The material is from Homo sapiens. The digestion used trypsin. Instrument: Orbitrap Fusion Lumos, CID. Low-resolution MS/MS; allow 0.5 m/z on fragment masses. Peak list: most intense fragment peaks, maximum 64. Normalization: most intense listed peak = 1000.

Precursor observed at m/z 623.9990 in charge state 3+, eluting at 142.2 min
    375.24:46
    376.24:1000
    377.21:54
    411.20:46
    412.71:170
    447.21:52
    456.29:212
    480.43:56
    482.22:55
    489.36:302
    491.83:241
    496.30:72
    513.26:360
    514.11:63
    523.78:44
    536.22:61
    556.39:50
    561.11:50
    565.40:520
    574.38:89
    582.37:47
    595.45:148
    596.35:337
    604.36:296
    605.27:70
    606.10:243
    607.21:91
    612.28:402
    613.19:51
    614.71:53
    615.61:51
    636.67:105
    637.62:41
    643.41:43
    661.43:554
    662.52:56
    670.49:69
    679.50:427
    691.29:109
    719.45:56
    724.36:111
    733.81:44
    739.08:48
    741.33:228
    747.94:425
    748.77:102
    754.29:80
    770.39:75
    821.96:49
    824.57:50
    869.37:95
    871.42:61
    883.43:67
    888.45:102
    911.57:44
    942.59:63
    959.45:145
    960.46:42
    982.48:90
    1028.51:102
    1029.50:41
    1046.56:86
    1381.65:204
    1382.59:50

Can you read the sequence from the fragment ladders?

Taking the precursor at m/z 623.9990 with its charge of 3+, we get a neutral mass of 1868.975 Da.

y ladder from the C-terminus, baseline water + proton = 19.018:
y1 376.24: +357.22 = K(+229.16)
y2 489.36: +113.12 = L/I
y3 604.36: +115.00 = D
y4 661.43: +57.07 = G
y5 824.57: +163.14 = Y
y6 911.57: +87.00 = S
y7 982.48: +70.91 = A
Going from the last y ion to the whole peptide (MH+): 887.50 = a gap that this step does not resolve

Beginning at a proton (1.007), read the b ions from the N-terminus:
b? 513.26: +512.25 = a gap that this step does not resolve
b? 612.28: +99.02 = V
b? 741.33: +129.05 = E
b? 888.45: +147.12 = F
b? 959.45: +71.00 = A
b? 1046.56: +87.11 = S
b? 1381.65: +335.09 = a gap that this step does not resolve
Subtract the last b ion from the whole peptide (MH+, less water): 470.32 = maybe K(+229.16) + L/I; order not shown

What the steps support is {512.25}VEFASYGDLK[TMT6plex]; they leave the rest open. Each L may be isoleucine.

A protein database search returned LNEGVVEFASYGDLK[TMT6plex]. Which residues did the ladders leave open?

- LNEGV: calculated 512.259, observed 512.25
Whole peptide: calculated 1868.972 Da, measured 1868.975.

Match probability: 99%
Fragment matches: y1 = 376.24, y1 M+1 = 377.21, y5^2+ = 412.71, y6^2+ = 456.29, b9^2+ = 480.43, y2 = 489.36, y7^2+ = 491.83, b5-NH3 = 496.30, b5 = 513.26, b5 M+1 = 514.11, b10^2+ = 523.78, y8-H2O^2+ = 556.39, y8^2+ = 565.40, b11-H2O^2+ = 596.35, y3 = 604.36, b6 = 612.28, b6 M+1 = 613.19, y4-H2O = 643.41, y4 = 661.43, y4 M+1 = 662.52, y10-H2O^2+ = 670.49, y10^2+ = 679.50, b13^2+ = 691.29, b7-NH3 = 724.36, b7 = 741.33, b14^2+ = 747.94, y13^2+ = 821.96, y5 = 824.57, b8-NH3 = 871.42, b8 = 888.45, y6 = 911.57, b9 = 959.45, b9 M+1 = 960.46, y7 = 982.48, b10-H2O = 1028.51, b10 = 1046.56, b13 = 1381.65, b13 M+1 = 1382.59